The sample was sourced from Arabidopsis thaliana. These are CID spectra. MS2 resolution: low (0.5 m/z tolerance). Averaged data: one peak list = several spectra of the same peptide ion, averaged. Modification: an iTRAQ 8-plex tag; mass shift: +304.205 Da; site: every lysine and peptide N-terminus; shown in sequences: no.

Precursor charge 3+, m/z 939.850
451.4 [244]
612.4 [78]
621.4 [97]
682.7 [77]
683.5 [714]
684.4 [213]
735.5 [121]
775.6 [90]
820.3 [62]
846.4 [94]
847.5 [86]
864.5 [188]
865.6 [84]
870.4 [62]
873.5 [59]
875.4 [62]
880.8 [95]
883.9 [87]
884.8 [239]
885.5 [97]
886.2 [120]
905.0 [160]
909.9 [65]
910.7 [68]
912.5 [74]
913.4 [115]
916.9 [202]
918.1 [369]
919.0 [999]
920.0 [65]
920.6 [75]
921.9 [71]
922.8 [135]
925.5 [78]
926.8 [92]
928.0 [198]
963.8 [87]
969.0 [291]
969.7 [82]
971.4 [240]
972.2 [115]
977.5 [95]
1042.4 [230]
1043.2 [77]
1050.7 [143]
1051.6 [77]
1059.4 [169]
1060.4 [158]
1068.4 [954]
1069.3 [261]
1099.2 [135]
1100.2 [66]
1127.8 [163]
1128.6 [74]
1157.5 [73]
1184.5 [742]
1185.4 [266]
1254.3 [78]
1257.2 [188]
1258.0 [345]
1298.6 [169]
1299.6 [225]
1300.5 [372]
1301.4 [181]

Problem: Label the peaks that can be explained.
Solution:
y1 +K	451.4
y3 +GI	621.4
y4 +N	735.5
y5 +E	864.5
y6 +V	963.8
y7 +S	1050.7
y15 2+	922.8
y16 2+ +P	971.4
y18 2+ +PP	1068.4
b3 +GHL	612.4
b4 +A	683.5
b14 2+	820.3
b15 2+ +E	884.8
b16 2+ +S	928.0
b17 2+ +V	977.5
b18 2+ +E	1042.4
b19 2+ +N	1099.2
b20 2+ +G	1127.8
b21 2+ +I	1184.5
b16-H2O 2+	919.0
b4 isotope	684.4
y5 isotope	865.6
y7 isotope	1051.6

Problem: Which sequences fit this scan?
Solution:
  GHLAPPPPPPSASQESVENGIK (confidence 0.99)

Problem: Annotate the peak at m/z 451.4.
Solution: m/z 451.4 is assigned as y1, that is, the last residue (K), charge 1+.

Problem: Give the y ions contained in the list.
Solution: y1, y3, y4, y5, y6, y7, y15, y16 and y18.

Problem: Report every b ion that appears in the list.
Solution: b3, b4, b14, b15, b16, b17, b18, b19, b20 and b21.